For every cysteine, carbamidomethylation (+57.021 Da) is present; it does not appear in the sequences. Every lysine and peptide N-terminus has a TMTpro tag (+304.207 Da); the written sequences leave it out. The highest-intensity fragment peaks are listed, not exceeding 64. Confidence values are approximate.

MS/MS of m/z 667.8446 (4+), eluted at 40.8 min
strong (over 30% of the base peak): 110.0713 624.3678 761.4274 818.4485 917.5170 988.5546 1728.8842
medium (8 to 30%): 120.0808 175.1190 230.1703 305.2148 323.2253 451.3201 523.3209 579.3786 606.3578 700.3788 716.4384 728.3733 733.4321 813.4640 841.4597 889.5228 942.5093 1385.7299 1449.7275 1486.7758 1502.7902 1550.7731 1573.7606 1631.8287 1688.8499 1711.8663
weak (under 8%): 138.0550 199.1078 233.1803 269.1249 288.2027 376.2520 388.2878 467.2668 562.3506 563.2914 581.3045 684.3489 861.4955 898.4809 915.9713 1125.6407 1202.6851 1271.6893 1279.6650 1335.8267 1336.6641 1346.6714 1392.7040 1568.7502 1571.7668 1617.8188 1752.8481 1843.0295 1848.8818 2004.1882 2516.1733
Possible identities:
#1 AFTHGVAMTGGGGVNM(ox)GSHQK [75%]
#2 AFTHGVAM(ox)TGGGGVNMGSHQK [20%]
The peaks do not settle the modification site.
Taxon: Rattus norvegicus
Peaks accounted for under the best match: {"b(5)": 818.4485, "imm. H": 110.0713, "b(7)": 988.5546, "b(6)": 917.5170, "b(3)": 624.3678, "b(4)": 761.4274, "y(1)": 451.3201, "a(6)": 889.5228, "imm. F": 120.0808, "a(4)": 733.4321, "y(2)": 579.3786, "y(3)": 716.4384, "intact tag": 305.2148, "b(3)-H2O": 606.3578, "b(2)": 523.3209, "b(17)-NH3": 1848.8818, "b(1)": 376.2520, "y(2)-NH3": 562.3506}

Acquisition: Sample from Rattus norvegicus. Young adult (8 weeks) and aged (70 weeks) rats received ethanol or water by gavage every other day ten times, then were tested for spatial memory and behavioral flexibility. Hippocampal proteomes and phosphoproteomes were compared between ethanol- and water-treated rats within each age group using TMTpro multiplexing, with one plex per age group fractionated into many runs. Experimental condition: material: hippocampus; time: young adult (8 weeks old at start); tmt mix: ethanol gavage and water gavage rats; fraction: 11. Peptides were produced with trypsin as the protease. MS instrument: Q Exactive HF.